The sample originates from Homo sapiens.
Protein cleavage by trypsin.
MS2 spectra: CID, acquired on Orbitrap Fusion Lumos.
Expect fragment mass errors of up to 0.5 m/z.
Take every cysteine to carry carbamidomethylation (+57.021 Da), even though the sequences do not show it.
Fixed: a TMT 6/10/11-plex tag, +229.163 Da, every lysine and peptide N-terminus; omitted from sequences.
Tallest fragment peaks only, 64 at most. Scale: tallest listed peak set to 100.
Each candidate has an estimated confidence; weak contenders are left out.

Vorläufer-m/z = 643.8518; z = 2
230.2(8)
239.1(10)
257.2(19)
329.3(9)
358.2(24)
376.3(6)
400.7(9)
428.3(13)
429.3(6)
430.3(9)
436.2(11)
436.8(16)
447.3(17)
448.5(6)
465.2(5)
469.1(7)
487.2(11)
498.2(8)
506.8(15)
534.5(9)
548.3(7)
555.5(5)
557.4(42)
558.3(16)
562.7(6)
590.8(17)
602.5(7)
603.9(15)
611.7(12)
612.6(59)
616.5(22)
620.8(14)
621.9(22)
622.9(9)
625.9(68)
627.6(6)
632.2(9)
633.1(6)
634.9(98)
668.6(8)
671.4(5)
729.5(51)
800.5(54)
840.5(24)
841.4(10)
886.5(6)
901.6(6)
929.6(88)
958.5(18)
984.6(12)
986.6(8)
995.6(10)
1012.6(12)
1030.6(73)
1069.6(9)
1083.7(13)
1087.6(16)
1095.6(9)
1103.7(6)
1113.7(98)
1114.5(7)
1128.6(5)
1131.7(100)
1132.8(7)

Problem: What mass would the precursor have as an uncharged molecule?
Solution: Mass (neutral) 1285.689 Da, computed as (m/z − 1.00728) × 2.

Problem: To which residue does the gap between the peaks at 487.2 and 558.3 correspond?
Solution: The interval measures 71.1 and matches alanine (A), residue mass 71.0.

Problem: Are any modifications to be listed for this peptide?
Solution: None to report.

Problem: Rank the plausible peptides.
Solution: VTWLAETTH (confidence 0.99)

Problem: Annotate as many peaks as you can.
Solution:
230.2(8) [none]
239.1(10) [y2-H2O]
257.2(19) [y2]
329.3(9) [b1]
358.2(24) [y3]
376.3(6) [none]
400.7(9) [none]
428.3(13) [none]
429.3(6) [none]
430.3(9) [b2]
436.2(11) [none]
436.8(16) [none]
447.3(17) [none]
448.5(6) [none]
465.2(5) [none]
469.1(7) [y4-H2O]
487.2(11) [y4]
498.2(8) [none]
506.8(15) [none]
534.5(9) [none]
548.3(7) [none]
555.5(5) [none]
557.4(42) [none]
558.3(16) [y5]
562.7(6) [none]
590.8(17) [none]
602.5(7) [none]
603.9(15) [none]
611.7(12) [none]
612.6(59) [none]
616.5(22) [b3]
620.8(14) [none]
621.9(22) [none]
622.9(9) [none]
625.9(68) [none]
627.6(6) [none]
632.2(9) [none]
633.1(6) [none]
634.9(98) [precursor-H2O 2+]
668.6(8) [none]
671.4(5) [y6]
729.5(51) [b4]
800.5(54) [b5]
840.5(24) [none]
841.4(10) [none]
886.5(6) [none]
901.6(6) [a6]
929.6(88) [b6]
958.5(18) [y8]
984.6(12) [none]
986.6(8) [none]
995.6(10) [none]
1012.6(12) [b7-H2O]
1030.6(73) [b7]
1069.6(9) [none]
1083.7(13) [none]
1087.6(16) [none]
1095.6(9) [none]
1103.7(6) [a8]
1113.7(98) [b8-H2O]
1114.5(7) [b8-H2O isotope]
1128.6(5) [none]
1131.7(100) [b8]
1132.8(7) [b8 isotope]

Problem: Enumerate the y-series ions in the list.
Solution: y2, y3, y4, y5, y6 and y8.

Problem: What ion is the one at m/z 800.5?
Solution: Peak at m/z 800.5, assigned b5: the first 5 residues (VTWLA), charge 1+.

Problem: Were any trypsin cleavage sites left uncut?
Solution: Zero missed sites.

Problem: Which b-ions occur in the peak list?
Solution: b1, b2, b3, b4, b5, b6, b7 and b8.